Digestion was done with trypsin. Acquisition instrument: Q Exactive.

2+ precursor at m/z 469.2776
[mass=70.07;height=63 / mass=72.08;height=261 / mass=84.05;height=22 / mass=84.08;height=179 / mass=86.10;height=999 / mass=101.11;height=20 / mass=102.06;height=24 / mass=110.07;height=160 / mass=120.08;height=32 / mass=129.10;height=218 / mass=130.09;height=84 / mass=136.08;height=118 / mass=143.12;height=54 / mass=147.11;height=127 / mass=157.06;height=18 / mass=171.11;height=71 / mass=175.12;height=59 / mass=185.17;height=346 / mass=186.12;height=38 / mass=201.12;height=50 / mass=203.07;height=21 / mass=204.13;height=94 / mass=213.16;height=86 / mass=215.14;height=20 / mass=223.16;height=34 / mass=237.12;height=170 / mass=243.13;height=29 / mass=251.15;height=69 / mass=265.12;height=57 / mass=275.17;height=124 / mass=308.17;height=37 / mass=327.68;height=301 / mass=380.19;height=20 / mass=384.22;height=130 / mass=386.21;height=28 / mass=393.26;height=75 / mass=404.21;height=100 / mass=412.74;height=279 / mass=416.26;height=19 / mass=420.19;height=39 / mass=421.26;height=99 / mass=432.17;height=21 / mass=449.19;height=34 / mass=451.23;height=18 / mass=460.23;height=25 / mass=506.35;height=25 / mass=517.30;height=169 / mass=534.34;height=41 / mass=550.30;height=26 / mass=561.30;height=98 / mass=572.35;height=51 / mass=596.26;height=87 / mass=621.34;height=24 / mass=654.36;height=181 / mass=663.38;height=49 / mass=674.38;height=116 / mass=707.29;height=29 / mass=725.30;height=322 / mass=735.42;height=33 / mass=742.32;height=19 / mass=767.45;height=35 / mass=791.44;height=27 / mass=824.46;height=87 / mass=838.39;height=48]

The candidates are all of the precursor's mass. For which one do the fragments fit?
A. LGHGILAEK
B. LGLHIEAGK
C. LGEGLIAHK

Candidate B.

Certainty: near certain, 99%
Ions assigned:
86.10	imm. L/I
327.68	y6++
412.74	y8++
129.10	y1-H2O
654.36	y6
84.08	imm. K-NH3
517.30	y5
110.07	imm. H
384.22	y7++
147.11	y1
275.17	y3
404.21	y4
421.26	b4
204.13	y2
824.46	y8
130.09	y1-NH3
393.26	a4
171.11	b2
251.15	internal LH
143.12	a2
663.38	b6
534.34	b5
186.12	y2-H2O
308.17	internal GLH
767.45	y7
223.16	internal LH-CO
243.13	internal IE
386.21	y4-H2O
791.44	b8
506.35	a5
102.06	imm. E
84.05	imm. E-H2O
380.19	internal HIE
101.11	imm. K
215.14	internal IE-CO
451.23	internal HIEA
Likely interfering peptide: VIEFNC(+57.02)R (2+), giving y1 175.12, b2 213.16, y3 449.19, y4 596.26, y5 725.30, y6 838.39